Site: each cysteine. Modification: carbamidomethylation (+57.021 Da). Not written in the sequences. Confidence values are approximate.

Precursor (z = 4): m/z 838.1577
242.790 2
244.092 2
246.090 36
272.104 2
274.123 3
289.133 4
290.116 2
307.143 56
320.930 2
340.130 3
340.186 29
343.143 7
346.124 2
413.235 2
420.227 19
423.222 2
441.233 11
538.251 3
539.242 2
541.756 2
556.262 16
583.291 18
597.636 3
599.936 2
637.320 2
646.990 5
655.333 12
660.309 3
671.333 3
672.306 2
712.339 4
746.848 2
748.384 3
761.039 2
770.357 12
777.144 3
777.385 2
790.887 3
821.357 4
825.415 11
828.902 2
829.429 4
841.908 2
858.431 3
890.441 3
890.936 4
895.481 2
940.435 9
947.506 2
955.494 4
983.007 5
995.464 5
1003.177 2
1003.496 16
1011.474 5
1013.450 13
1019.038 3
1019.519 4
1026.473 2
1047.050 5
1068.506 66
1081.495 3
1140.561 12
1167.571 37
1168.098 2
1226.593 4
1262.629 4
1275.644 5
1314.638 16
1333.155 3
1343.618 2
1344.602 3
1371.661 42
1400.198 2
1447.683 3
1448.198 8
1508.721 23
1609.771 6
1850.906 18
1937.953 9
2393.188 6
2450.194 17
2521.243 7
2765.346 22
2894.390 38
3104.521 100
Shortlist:
1. NMPLETDVDQDKIAGITHGFVGADLEYLCK	high
Modifications: only the fixed ones
Chemical formula: C146H229N37O49S2
Theoretical neutral mass: 3348.6006 Da
Explained intensity: 75%
Backbone bonds with an ion: 22 of 29
Protein: AAA family ATPase, CDC48 subfamily protein (cdc48-6, A0A060HU21)
Taxon: Nitrososphaera viennensis
Order not fixed by the main ion series: N1-M2, T6-V8, Q10-K12, G15-I16, C29-K30
Peak identities: {"y28": 3104.521, "y9": 1068.506, "y2": 307.143, "y12": 1371.661, "y26": 2894.390, "y10": 1167.571, "b2": 246.090, "internal-PLE": 340.186, "y13": 1508.721, "y25": 2765.346, "y3": 420.227, "y4": 583.291, "y17": 1850.906, "y22": 2450.194, "y11": 1314.638, "internal-PLETD": 556.262, "y18^3": 655.333, "y6": 825.415, "internal-PLET": 441.233, "y7": 940.435, "b3": 343.143, "y14": 1609.771, "y8": 1011.474, "y2-18": 289.133, "y16^2+i": 890.936, "y5": 712.339, "y26^2": 1447.683, "internal-LC": 274.123, "y16^2": 890.441, "y21^2": 1168.098, "internal-ETD": 346.124, "internal-DQ": 244.092, "y2-17": 290.116}

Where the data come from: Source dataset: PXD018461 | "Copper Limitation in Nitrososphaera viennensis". The analysed material came from Nitrososphaera viennensis EN76. The sample: strain: EN76; material: cells; treatment: copper limitation (TETA chelator); time: 13 days; extract: TRIzol protein extract. Enzyme: trypsin. Tandem mass spectra were obtained on Q Exactive Plus. These are deconvoluted peaks, so an ion of higher charge, the precursor included, can appear at its 1+ m/z.